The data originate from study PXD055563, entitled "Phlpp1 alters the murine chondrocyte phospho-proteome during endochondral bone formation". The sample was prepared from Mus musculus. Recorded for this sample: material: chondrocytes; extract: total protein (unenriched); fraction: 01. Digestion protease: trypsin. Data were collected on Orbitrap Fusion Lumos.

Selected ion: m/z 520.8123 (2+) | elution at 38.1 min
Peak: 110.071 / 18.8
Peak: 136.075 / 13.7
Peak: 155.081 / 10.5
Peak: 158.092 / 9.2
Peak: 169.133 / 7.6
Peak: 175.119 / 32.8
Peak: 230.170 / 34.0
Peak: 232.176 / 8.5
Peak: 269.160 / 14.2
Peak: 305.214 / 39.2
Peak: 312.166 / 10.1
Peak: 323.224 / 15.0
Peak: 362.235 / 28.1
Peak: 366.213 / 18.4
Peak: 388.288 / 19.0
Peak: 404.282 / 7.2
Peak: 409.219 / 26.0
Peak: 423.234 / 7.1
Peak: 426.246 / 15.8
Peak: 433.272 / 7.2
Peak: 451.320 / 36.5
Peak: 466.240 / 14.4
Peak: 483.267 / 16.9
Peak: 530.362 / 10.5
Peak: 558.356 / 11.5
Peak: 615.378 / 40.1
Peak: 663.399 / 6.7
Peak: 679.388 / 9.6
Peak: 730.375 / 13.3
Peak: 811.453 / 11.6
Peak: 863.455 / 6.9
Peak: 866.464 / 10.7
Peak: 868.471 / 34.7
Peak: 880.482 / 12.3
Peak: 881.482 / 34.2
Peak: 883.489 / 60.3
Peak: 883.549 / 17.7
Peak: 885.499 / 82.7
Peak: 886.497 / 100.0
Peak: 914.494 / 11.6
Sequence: (tmtpro)-GPVGPPGR (confident)
Mods: a TMTpro tag on the N-terminus; Theoretical neutral mass: 1039.6099 Da; Precursor mass error: +0.1 ppm; Share of listed intensity explained: 30%; Observed mass: 1039.610 Da
Identified fragments:
Peak: 110.071 / 18.8 ?
Peak: 136.075 / 13.7 ?
Peak: 155.081 / 10.5 ?
Peak: 158.092 / 9.2 y1-NH3
Peak: 169.133 / 7.6 ?
Peak: 175.119 / 32.8 y1
Peak: 230.170 / 34.0 ?
Peak: 232.176 / 8.5 ?
Peak: 269.160 / 14.2 ?
Peak: 305.214 / 39.2 whole tag
Peak: 312.166 / 10.1 y3-NH3
Peak: 323.224 / 15.0 ?
Peak: 362.235 / 28.1 b1
Peak: 366.213 / 18.4 ?
Peak: 388.288 / 19.0 ?
Peak: 404.282 / 7.2 ?
Peak: 409.219 / 26.0 y4-NH3
Peak: 423.234 / 7.1 ?
Peak: 426.246 / 15.8 y4
Peak: 433.272 / 7.2 ?
Peak: 451.320 / 36.5 ?
Peak: 466.240 / 14.4 y5-NH3
Peak: 483.267 / 16.9 y5
Peak: 530.362 / 10.5 a3
Peak: 558.356 / 11.5 b3
Peak: 615.378 / 40.1 b4
Peak: 663.399 / 6.7 ?
Peak: 679.388 / 9.6 y7
Peak: 730.375 / 13.3 ?
Peak: 811.453 / 11.6 ?
Peak: 863.455 / 6.9 ?
Peak: 866.464 / 10.7 ?
Peak: 868.471 / 34.7 ?
Peak: 880.482 / 12.3 ?
Peak: 881.482 / 34.2 ?
Peak: 883.489 / 60.3 ?
Peak: 883.549 / 17.7 ?
Peak: 885.499 / 82.7 ?
Peak: 886.497 / 100.0 ?
Peak: 914.494 / 11.6 ?